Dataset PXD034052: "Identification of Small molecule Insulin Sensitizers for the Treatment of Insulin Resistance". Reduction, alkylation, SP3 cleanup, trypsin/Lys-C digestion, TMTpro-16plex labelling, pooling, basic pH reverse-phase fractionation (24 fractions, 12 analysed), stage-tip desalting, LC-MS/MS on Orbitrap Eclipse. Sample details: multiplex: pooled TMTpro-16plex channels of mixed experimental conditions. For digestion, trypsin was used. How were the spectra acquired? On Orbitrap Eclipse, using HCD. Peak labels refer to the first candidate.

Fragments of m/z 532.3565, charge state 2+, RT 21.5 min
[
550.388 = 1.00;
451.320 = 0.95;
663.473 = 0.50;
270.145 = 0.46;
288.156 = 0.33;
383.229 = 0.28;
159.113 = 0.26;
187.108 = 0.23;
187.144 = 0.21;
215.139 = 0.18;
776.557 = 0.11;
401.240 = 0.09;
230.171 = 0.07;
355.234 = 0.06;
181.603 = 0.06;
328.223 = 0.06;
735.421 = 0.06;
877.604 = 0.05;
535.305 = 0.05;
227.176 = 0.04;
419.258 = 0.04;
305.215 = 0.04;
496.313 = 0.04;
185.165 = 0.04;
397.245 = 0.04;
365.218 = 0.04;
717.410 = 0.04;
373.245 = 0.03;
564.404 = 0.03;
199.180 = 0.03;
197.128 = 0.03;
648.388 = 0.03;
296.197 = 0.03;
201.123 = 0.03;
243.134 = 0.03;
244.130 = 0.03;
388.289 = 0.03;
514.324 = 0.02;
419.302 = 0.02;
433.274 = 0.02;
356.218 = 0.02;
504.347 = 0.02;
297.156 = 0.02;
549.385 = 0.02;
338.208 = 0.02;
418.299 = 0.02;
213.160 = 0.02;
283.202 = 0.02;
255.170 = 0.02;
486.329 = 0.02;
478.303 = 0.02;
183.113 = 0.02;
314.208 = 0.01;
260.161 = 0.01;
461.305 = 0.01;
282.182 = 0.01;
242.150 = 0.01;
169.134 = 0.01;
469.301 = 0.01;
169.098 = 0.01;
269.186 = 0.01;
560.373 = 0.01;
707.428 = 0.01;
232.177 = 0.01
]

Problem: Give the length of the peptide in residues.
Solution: It contains 7 residues.

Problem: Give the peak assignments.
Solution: {"550.388": "y2", "451.320": "y1", "663.473": "y3", "270.145": "b3-H2O", "288.156": "b3", "383.229": "b4-H2O", "159.113": "a2", "187.108": "b2", "187.144": "internal TL-CO", "215.139": "internal TL", "776.557": "y4", "401.240": "b4", "328.223": "internal TLL", "877.604": "y5", "227.176": "internal LL", "305.215": "cleaved tag", "496.313": "b5-H2O", "185.165": "internal LV-CO", "373.245": "a4", "199.180": "internal LL-CO", "197.128": "internal TL-H2O", "296.197": "internal VTL-H2O", "201.123": "internal VT", "514.324": "b5", "213.160": "internal LV", "486.329": "a5", "183.113": "internal VT-H2O", "314.208": "internal VTL", "260.161": "a3", "169.098": "b2-H2O"}

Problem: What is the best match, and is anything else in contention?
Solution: SVTLLVK(+304.21) (98%)

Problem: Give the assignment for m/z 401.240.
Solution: Peak at m/z 401.240, assigned b4: the first 4 residues (SVTL), charge 1+.

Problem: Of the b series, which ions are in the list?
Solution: b2, b3, b4 and b5.